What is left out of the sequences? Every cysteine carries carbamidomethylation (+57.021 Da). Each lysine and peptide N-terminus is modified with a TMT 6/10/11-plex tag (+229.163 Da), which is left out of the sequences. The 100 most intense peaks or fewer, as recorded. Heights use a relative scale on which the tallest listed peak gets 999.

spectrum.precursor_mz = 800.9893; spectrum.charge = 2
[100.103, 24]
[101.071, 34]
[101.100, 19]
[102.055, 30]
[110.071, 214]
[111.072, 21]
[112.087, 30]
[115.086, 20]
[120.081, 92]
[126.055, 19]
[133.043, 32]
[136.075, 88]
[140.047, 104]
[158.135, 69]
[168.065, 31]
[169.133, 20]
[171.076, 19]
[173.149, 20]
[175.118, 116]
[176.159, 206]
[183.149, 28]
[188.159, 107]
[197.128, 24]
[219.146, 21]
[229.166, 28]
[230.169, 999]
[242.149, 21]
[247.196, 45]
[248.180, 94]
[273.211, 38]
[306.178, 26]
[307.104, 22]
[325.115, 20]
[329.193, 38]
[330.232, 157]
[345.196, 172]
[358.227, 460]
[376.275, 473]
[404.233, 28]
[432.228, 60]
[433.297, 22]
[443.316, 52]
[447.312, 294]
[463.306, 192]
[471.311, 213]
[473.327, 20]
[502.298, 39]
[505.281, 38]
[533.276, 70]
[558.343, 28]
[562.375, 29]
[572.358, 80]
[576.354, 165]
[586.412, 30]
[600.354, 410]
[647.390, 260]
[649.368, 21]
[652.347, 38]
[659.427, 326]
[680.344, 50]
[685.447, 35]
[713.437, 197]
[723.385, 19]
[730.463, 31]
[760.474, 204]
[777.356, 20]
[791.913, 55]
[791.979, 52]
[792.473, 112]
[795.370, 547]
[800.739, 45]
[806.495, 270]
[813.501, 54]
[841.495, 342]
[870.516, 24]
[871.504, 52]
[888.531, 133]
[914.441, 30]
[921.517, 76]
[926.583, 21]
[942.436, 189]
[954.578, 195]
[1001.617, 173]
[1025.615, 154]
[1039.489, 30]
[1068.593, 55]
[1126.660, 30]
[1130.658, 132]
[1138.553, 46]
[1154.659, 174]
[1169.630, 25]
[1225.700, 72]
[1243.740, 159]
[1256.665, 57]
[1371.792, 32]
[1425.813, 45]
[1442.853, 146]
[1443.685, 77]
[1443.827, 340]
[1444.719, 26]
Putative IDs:
* QLELQLAEAK 99%
Molecular formula: C66[13C]8H127N15[15N]2O21; Intensity explained: 55%; Bond coverage: 9 of 9; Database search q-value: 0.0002; Protein: Uncharacterized protein (NEMVEDRAFT_v1g50857, A7SRZ4); Position in protein: 113-122; Organism: Nematostella vectensis; Neutral mass: 1599.964 Da; Order not fixed by the main ion series: none
Ion assignments:
101.071	imm Q
102.055	imm E
230.169	tag ion
242.149	internal-LQ
330.232	a1
358.227	b1
376.275	y1
443.316	a2
447.312	y2
471.311	b2
558.343	y3-H2O
572.358	a3
576.354	y3
600.354	b3
647.390	y4
685.447	a4
713.437	b4
760.474	y5
791.979	precursor-H2O^2
792.473	precursor-NH3^2
813.501	a5
841.495	b5
870.516	y6-H2O
871.504	y6-NH3
888.531	y6
926.583	a6
954.578	b6
1001.617	y7
1025.615	b7
1126.660	a8
1130.658	y8
1154.659	b8
1225.700	b9
1243.740	y9

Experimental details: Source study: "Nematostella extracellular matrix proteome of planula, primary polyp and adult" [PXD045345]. Sample organism: Nematostella vectensis. The sample: material: decellularized mesoglea (extracellular matrix). Protease used: trypsin. Instrument | Q Exactive.